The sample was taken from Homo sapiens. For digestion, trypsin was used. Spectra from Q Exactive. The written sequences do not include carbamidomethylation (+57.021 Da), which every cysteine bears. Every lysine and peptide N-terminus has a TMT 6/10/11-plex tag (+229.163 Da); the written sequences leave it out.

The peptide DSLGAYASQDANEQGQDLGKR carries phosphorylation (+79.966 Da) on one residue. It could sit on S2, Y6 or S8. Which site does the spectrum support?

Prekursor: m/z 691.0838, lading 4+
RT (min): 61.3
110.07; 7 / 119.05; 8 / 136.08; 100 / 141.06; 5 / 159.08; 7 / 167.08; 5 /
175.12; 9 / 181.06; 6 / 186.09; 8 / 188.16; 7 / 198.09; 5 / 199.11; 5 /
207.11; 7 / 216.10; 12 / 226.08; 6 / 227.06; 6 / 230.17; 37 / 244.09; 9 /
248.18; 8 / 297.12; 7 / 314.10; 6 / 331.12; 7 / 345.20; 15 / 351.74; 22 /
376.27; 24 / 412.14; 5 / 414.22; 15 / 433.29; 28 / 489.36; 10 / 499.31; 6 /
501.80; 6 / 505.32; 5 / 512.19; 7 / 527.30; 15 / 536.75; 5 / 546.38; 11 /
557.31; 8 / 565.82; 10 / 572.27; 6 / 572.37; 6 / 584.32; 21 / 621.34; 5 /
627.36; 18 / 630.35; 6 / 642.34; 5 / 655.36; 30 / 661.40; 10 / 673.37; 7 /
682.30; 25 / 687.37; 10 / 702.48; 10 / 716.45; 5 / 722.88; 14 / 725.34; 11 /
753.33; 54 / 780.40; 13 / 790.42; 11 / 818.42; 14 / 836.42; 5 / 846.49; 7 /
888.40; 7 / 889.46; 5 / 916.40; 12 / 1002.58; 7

It is S2, and not Y6, that fits b2 at 512.19, b4 at 682.30 and b5 at 753.33. Localization to S2 is in line with b4 at 682.30, b5 at 753.33 and b6 at 916.40; localization to S8 is not. The peptide is DS(ph)LGAYASQDANEQGQDLGKR; the site is S2.

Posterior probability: 99%
What each peak is: y1 = 175.12, y4 = 702.48, y4^2 = 351.74, y7 = 1002.58, y7^2 = 501.80, y8^2 = 565.82, y9^2 = 630.35, y10^2 = 687.37, y11^2 = 722.88, y12^2 = 780.40, b1 = 345.20, b2 = 512.19, b4 = 682.30, b5 = 753.33, b6 = 916.40, y3-NH3 = 572.37, y8-NH3^2 = 557.31, y9-H2O^2 = 621.34, b2-H3PO4 = 414.22, b3-H3PO4 = 527.30, b4-H3PO4 = 584.32, b5-H3PO4 = 655.36, b6-H3PO4 = 818.42, b7-H3PO4 = 889.46, a5 = 725.34, a6 = 888.40, int. AS-H2O = 141.06, int. AS = 159.08, int. AN = 186.09, int. SQ-H2O = 198.09, int. SQ = 216.10, int. QD = 244.09, int. SQD = 331.12, imm. Y = 136.08, intact tag = 230.17